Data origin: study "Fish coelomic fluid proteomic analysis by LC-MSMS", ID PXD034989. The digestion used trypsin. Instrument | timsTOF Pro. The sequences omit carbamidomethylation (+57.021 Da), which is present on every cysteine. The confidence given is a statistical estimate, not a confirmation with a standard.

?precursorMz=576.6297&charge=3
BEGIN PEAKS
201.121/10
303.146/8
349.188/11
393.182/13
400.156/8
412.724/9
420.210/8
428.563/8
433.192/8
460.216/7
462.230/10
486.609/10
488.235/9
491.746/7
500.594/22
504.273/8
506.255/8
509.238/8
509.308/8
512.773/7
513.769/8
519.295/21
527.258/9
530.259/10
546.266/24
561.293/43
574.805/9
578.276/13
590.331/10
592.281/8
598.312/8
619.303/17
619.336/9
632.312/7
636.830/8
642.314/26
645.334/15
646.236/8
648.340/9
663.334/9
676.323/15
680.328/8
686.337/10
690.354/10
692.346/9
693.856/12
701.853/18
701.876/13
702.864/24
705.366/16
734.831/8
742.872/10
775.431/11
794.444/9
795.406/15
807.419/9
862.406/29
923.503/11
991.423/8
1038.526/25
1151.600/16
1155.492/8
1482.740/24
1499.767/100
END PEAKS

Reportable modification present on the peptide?
Negative.

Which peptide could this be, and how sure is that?
1. DLPNHLDKFEAVMAK	99%

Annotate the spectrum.
201.121 is a2; 349.188 is y3; 500.594 is y13 3+; 519.295 is y5; 632.312 is b11-NH3 2+; 648.340 is y6; 690.354 is b6; 701.853 is y12 2+; 705.366 is internal PNHLDK; 795.406 is y7; 923.503 is y8; 1038.526 is y9; 1151.600 is y10; 1482.740 is y13-NH3; 1499.767 is y13